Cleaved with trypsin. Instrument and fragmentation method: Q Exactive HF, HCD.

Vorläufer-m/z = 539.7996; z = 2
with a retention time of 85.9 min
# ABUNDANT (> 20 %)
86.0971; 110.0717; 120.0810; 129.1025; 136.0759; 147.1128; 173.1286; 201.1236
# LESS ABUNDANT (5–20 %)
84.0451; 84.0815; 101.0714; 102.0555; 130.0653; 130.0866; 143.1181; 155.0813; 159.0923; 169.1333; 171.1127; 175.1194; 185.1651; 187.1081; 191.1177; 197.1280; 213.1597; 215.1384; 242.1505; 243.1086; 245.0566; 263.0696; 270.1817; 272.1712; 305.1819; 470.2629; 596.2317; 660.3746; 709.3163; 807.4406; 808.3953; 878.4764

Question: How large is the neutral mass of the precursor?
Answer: (m/z − 1.00728) × 2 = 1077.585 Da.

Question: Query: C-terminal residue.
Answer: Lysine (K)

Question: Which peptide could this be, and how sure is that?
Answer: SLAFNQLTGK
Estimated confidence: almost certain

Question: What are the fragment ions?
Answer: {"147.1128": "y1+ +K", "305.1819": "y3+ +TG", "660.3746": "y6+ +NQL", "807.4406": "y7+ +F", "878.4764": "y8+ +A", "201.1236": "b2+ +SL", "129.1025": "y1-H2O+", "130.0866": "y1-NH3+", "187.1081": "y2-NH3+", "173.1286": "a2+", "197.1280": "internal-LT-H2O", "215.1384": "internal-LT", "242.1505": "internal-QL", "243.1086": "internal-NQ", "84.0451": "imm(Q-NH3)", "84.0815": "imm(K-NH3)", "86.0971": "imm(L/I)", "101.0714": "imm(Q)", "120.0810": "imm(F)"}